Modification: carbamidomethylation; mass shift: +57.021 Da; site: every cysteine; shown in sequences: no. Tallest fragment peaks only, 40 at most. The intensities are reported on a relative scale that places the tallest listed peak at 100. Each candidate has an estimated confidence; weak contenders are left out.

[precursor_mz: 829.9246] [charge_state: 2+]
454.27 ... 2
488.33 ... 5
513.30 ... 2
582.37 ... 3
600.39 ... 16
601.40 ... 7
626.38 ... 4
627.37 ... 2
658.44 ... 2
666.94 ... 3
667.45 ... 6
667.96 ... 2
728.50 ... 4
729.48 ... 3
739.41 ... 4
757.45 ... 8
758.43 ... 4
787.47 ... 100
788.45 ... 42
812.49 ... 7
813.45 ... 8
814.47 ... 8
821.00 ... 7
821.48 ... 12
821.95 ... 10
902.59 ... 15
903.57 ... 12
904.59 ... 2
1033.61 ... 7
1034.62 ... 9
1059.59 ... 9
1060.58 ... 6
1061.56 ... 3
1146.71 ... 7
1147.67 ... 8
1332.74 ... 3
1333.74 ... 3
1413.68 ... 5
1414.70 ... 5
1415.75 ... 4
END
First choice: TN(-nh3)KGELMSSKPQEVK
Chance of being right: 0.70
Runners-up: other (prob. 0.30)
Fragment assignments: 600.39 y(5)+ | 902.59 y(8)+ | 1059.59 b(10)+ | 757.45 b(7)+ | 1146.71 y(10)+ | 821.00 p-H2O++ | 601.40 y(5)+ M+1 | 1033.61 y(9)+ | 1060.58 b(10)+ M+1 | 1414.70 b(13)+ M+1 | 1413.68 b(13)+ | 728.50 y(6)+ | 739.41 b(7)-H2O+ | 626.38 b(6)+ | 758.43 b(7)+ M+1 | 666.94 y(12)++ | 1332.74 y(12)+ | 582.37 y(5)-H2O+ | 513.30 b(5)+ | 627.37 b(6)+ M+1

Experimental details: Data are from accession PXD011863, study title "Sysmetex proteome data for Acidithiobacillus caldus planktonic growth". Organism(s): Acidithiobacillus caldus. Sample details: material: planktonic cells. The digest was prepared with trypsin. The instrument used was LTQ Orbitrap Elite. Expect fragment mass errors of up to 0.5 m/z.